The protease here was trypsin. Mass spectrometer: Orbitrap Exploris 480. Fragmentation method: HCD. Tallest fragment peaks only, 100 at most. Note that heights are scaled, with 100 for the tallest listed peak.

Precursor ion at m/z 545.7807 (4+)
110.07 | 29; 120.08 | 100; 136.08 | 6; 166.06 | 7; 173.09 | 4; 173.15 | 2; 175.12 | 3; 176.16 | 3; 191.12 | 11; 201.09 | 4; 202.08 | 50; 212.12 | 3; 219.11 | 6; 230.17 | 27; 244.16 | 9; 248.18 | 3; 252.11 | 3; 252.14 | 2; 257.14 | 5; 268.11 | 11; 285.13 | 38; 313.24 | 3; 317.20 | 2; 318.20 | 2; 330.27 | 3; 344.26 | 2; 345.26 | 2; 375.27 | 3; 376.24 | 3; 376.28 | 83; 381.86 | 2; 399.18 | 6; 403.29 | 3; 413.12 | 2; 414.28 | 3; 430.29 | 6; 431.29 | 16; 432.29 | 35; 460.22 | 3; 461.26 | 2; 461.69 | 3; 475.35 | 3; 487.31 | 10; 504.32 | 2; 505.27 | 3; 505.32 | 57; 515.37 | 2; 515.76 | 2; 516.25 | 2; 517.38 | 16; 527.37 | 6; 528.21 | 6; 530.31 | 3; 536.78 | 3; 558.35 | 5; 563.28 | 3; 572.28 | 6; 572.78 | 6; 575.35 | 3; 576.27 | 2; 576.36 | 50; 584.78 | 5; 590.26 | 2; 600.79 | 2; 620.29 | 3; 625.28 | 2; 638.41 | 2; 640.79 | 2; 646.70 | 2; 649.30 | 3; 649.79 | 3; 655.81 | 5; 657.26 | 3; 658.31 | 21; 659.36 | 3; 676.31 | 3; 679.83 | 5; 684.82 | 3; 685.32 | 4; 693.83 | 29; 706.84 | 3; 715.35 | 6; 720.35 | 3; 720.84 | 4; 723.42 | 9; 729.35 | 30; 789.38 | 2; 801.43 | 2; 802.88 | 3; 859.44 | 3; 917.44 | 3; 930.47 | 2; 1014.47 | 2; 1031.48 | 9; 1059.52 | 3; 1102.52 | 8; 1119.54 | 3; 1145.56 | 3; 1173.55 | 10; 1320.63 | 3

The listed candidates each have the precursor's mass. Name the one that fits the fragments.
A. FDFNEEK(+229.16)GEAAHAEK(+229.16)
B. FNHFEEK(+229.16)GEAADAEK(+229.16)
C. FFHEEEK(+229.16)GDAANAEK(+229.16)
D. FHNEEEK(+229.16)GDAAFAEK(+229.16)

D

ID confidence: confident, 99%
Peak assignments: y(1) 376.28 | y(2) 505.32 | y(3) 576.36 | y(4) 723.42 | b(2) 285.13 | b(3) 399.18 | b(5) 657.26 | b(7)++ 572.28 | b(7)+++ 381.86 | b(8)++ 600.79 | b(9)++ 658.31 | b(10)++ 693.83 | b(11)++ 729.35 | b(12)++ 802.88 | y(2)-H2O 487.31 | y(2)-H2O++ 244.16 | y(3)-H2O 558.35 | b(7)-H2O++ 563.28 | b(9)-H2O++ 649.30 | b(9)-NH3++ 649.79 | b(10)-H2O++ 684.82 | b(10)-NH3++ 685.32 | b(11)-H2O++ 720.35 | b(11)-NH3++ 720.84 | a(2) 257.14 | internal AE-CO 173.09 | internal AF-CO 191.12 | internal AE 201.09 | internal AF 219.11 | internal HN 252.11 | internal K(+229.16)GD 530.31 | internal EK(+229.16)GD 659.36 | imm. H 110.07 | imm. F 120.08 | intact tag 230.17 | b(7)++ 13C 572.78